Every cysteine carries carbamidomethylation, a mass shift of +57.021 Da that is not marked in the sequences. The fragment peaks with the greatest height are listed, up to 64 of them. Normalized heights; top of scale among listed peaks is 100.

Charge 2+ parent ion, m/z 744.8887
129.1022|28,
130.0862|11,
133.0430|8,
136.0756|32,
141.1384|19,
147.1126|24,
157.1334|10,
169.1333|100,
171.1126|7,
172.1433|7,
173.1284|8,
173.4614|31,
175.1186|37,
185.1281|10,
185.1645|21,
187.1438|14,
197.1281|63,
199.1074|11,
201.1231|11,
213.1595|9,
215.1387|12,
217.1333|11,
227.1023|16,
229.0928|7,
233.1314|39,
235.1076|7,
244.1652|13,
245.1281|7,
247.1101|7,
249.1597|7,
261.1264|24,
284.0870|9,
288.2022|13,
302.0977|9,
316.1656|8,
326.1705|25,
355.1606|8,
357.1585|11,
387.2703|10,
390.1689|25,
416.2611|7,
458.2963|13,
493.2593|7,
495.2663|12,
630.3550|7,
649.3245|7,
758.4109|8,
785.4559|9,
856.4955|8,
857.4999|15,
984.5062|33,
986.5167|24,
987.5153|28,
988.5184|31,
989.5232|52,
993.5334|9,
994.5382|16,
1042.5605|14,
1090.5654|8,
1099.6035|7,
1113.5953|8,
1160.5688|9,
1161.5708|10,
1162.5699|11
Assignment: M[Oxidation]IEINSVNNPTIK
ID confidence: 0.99
Modified residues: oxidation on M1
Chemical formula: C63H109N17O22S
Calculated monoisotopic mass: 1487.7654 Da
Precursor mass error: -1.7 ppm
Backbone bonds with an ion: 6 of 12
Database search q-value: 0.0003
Precursor neutral mass: 1487.763 Da
Order not fixed by the main ion series: M1-I2, N5-S6, V7-N9, P10-I12
Ion assignments:
129.1022|28 = y1-H2O,
130.0862|11 = y1-NH3,
133.0430|8 = n/a,
136.0756|32 = n/a,
141.1384|19 = n/a,
147.1126|24 = y1,
157.1334|10 = n/a,
169.1333|100 = n/a,
171.1126|7 = n/a,
172.1433|7 = n/a,
173.1284|8 = n/a,
173.4614|31 = n/a,
175.1186|37 = n/a,
185.1281|10 = n/a,
185.1645|21 = n/a,
187.1438|14 = n/a,
197.1281|63 = b2-CH4SO,
199.1074|11 = n/a,
201.1231|11 = n/a,
213.1595|9 = n/a,
215.1387|12 = n/a,
217.1333|11 = n/a,
227.1023|16 = n/a,
229.0928|7 = n/a,
233.1314|39 = a2,
235.1076|7 = n/a,
244.1652|13 = n/a,
245.1281|7 = n/a,
247.1101|7 = n/a,
249.1597|7 = n/a,
261.1264|24 = b2,
284.0870|9 = n/a,
288.2022|13 = n/a,
302.0977|9 = n/a,
316.1656|8 = n/a,
326.1705|25 = b3-CH4SO,
355.1606|8 = n/a,
357.1585|11 = n/a,
387.2703|10 = n/a,
390.1689|25 = b3,
416.2611|7 = n/a,
458.2963|13 = y4,
493.2593|7 = n/a,
495.2663|12 = n/a,
630.3550|7 = n/a,
649.3245|7 = n/a,
758.4109|8 = n/a,
785.4559|9 = y7,
856.4955|8 = n/a,
857.4999|15 = n/a,
984.5062|33 = n/a,
986.5167|24 = y9,
987.5153|28 = y9 isotope,
988.5184|31 = y9 2nd isotope,
989.5232|52 = n/a,
993.5334|9 = n/a,
994.5382|16 = n/a,
1042.5605|14 = n/a,
1090.5654|8 = n/a,
1099.6035|7 = y10,
1113.5953|8 = n/a,
1160.5688|9 = n/a,
1161.5708|10 = n/a,
1162.5699|11 = n/a
Probably co-isolated: ITCAGEANAAILAGR (2+), giving y1 175.12, b2 215.14, y4 416.26, y9 856.50, y11 1042.56, y12 1113.60

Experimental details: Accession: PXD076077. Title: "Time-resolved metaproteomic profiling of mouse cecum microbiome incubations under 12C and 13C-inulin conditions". Proteins were proteolysed with trypsin. Measured on Orbitrap Fusion (HCD).